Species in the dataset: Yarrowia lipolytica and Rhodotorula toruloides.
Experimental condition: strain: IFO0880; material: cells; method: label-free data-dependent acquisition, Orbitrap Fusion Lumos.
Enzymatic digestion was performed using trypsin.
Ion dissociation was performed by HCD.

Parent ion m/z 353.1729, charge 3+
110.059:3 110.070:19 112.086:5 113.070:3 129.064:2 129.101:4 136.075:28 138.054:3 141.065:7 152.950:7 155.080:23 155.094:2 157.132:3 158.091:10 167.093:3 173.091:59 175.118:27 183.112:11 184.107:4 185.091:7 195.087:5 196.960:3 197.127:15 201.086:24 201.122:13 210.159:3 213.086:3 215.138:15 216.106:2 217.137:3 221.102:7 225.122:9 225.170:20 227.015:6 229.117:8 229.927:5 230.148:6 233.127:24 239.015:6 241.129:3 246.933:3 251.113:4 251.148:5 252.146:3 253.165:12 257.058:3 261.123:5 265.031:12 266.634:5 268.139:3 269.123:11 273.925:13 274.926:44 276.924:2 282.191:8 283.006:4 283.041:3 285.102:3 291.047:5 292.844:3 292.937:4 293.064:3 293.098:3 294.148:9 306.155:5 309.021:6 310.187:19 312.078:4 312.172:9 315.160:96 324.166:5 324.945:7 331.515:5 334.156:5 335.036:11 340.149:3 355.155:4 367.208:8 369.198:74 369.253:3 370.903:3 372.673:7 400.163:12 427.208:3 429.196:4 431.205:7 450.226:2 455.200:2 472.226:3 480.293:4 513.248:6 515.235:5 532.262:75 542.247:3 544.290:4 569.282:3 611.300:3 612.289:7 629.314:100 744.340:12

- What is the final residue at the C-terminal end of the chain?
  Arginine (R).

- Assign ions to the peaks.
  629.31 → y5
315.16 → y5(2+)
532.26 → y4
369.20 → y3
173.09 → a2
136.08 → imm(Y)
175.12 → y1
233.13 → internal PY-CO
201.09 → b2
110.07 → imm(H)
201.12 → internal LD-CO
744.34 → y6
158.09 → y1-NH3
229.12 → internal LD
372.67 → y6(2+)
185.09 → internal DP-CO
612.29 → y5-NH3
515.24 → y4-NH3
266.63 → y4(2+)
112.09 → imm(R-NH3)
195.09 → internal GH
261.12 → internal PY
429.20 → b4
167.09 → internal GH-CO
213.09 → internal DP
455.20 → internal PYGH

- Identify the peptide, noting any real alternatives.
  AELDPYGHR, probability 0.99

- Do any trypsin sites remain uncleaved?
  No missed cleavages.

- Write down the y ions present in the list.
  y1, y3, y4, y5 and y6.

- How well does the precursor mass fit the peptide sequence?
  Error -1.9 ppm vs. calculated m/z 353.1736.

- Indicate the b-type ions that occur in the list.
  b2 and b4.